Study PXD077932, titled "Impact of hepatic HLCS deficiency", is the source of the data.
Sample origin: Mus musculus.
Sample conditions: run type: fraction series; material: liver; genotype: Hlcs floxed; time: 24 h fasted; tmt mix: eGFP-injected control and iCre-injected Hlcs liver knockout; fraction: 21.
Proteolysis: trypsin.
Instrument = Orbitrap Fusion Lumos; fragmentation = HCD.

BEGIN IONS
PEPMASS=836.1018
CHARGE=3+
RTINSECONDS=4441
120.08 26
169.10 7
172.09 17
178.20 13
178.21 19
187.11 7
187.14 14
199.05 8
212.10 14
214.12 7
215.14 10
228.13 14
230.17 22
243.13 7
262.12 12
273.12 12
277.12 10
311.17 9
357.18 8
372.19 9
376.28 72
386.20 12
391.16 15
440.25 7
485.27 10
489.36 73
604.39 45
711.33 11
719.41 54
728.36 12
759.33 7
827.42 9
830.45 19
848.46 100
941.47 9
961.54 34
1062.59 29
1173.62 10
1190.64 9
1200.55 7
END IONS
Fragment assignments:
m/z 376.28: y1
m/z 489.36: y2
m/z 604.39: y3
m/z 719.41: y4
m/z 848.46: y5
m/z 961.54: y6
m/z 1062.59: y7
m/z 1190.64: y8
m/z 187.11: b2
m/z 372.19: b4
m/z 485.27: b5
m/z 728.36: b7
m/z 827.42: b8
m/z 941.47: b9
m/z 830.45: y5-H2O
m/z 1173.62: y8-NH3
m/z 169.10: b2-H2O
m/z 711.33: b7-NH3
m/z 1200.55: b11-NH3
m/z 187.14: internal-TI-CO
m/z 214.12: internal-NV
m/z 215.14: internal-TI
m/z 228.13: internal-NL
m/z 243.13: internal-LE
m/z 262.12: internal-NF
m/z 273.12: internal-SAN
m/z 277.12: internal-FE
m/z 357.18: internal-NLE
m/z 386.20: internal-SANL
m/z 391.16: internal-NFE
m/z 120.08: imm F
m/z 230.17: tag ion
Peptide call: VSANLENVNFEVQTIEDDLK[TMT6plex]
ID confidence: confident, 99%
Calculated mass: 2505.2802 Da; Explained intensity: 88%; Backbone bonds with an ion: 14 of 19; Source protein: Complement component C6 (C6, E9Q6D8); Residues: 232-251; Protein's organism: Mus musculus; Neutral mass: 2505.284 Da